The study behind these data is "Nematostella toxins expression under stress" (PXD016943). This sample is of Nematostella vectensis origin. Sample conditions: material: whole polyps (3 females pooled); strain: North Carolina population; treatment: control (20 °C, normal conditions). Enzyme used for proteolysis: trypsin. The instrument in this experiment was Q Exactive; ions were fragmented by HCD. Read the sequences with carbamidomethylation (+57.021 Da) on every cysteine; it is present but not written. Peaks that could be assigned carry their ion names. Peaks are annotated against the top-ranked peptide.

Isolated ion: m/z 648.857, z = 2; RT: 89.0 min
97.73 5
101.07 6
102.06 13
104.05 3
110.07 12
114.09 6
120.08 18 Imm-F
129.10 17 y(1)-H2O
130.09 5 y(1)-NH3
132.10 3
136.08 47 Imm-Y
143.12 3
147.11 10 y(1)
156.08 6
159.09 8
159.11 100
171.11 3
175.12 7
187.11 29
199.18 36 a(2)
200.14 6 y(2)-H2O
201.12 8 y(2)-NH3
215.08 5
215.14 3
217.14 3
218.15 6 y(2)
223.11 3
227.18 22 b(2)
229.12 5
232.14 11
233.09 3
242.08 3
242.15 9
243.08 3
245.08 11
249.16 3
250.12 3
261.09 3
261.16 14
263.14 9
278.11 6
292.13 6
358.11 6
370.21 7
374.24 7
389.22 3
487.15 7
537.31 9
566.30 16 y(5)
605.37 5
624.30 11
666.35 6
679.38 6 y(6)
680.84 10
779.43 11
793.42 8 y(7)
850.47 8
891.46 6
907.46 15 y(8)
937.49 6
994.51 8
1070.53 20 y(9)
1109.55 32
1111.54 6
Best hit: LLYNNISNFAK
Est. probability: 99%
Close rivals: none
Modified residues: none
Elemental formula: C60H93N15O17
Protein: Clathrin heavy chain (NEMVEDRAFT_v1g163153, A7RVC0)
Organism: Nematostella vectensis
Measured neutral mass: 1295.699 Da